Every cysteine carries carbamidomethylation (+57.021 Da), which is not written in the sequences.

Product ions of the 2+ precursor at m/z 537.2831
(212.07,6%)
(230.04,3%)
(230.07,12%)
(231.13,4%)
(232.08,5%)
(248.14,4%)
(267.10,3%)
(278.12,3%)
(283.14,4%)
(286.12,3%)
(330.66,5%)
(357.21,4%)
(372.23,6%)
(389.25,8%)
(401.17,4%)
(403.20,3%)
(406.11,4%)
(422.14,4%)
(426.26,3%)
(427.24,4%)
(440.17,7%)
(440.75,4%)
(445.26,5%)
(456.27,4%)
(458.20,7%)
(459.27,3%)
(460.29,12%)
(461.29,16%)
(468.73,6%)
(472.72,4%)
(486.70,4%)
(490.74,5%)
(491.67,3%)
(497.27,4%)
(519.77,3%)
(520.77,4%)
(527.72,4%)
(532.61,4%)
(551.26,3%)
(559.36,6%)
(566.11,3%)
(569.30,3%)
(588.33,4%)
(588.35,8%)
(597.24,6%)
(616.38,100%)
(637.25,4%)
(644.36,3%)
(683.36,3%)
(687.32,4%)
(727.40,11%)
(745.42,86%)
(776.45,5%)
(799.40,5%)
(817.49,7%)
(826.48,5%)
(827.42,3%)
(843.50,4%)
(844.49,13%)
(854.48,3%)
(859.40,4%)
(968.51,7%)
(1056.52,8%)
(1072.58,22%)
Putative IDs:
1. DNVEGVALTR | almost certain
Modified residues: none
Formula: C44H76N14O17
Monoisotopic mass: 1072.5513 Da
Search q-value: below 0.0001
Protein's organism: Caulobacter vibrioides
Peak identities: b2-H2O = 212.07, b2 = 230.07, y3 = 389.25, b4 = 458.20, y4 = 460.29, y5 = 559.36, b6-NH3 = 597.24, y6 = 616.38, y7-H2O = 727.40, y7 = 745.42, y8-H2O = 826.48, y8 = 844.49

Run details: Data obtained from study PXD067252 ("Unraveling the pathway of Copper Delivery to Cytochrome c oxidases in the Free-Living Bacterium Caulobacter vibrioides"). The sample derives from Caulobacter vibrioides NA1000. Conditions of this sample: strain: NA1000; material: whole cells. The enzyme used for digestion was trypsin. Analysis was carried out on timsTOF Pro.